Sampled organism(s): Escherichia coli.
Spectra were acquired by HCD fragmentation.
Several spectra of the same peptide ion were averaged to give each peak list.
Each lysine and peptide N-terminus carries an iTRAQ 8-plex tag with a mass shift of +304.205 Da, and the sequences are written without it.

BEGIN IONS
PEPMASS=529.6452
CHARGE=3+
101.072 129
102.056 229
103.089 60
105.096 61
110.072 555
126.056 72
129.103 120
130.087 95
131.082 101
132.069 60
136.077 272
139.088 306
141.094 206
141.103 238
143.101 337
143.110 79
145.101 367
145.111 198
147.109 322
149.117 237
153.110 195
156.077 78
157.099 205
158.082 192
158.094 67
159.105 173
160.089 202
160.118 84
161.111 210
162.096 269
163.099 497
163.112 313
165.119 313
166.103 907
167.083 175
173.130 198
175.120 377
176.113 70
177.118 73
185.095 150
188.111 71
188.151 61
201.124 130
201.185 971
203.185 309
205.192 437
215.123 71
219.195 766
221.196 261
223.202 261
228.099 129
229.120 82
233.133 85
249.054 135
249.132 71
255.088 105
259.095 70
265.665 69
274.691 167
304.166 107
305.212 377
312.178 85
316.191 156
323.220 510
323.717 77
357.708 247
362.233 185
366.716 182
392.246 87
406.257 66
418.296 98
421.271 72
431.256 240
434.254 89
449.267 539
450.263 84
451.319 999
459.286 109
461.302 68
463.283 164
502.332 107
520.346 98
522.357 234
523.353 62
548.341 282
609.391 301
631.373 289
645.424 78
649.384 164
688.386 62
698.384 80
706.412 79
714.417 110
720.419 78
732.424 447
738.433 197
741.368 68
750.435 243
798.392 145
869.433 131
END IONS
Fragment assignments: y1 (451.319) | y2 (522.357) | y3 (609.391) | y4 (738.433) | b1 (362.233) | b2 (449.267) | b3 (548.341) | b4 (649.384) | b5 (750.435) | y4-18 (720.419) | b2-18 (431.256) | b4-18 (631.373) | b5-18 (732.424) | a2 (421.271) | a3 (520.346) | immonium E (102.056) | whole tag (305.212) | b2 M+1 (450.263) | y2 M+1 (523.353)
Leading candidate: GSVTTVESAK
Confidence: 99%
Modified residues: only the fixed ones
Elemental formula: C54[13C]14H119N17[15N]2O23
Source protein: Protein YgiW (ygiW, P0ADU5)
Taxon: Escherichia coli
Order not fixed by the main ion series: none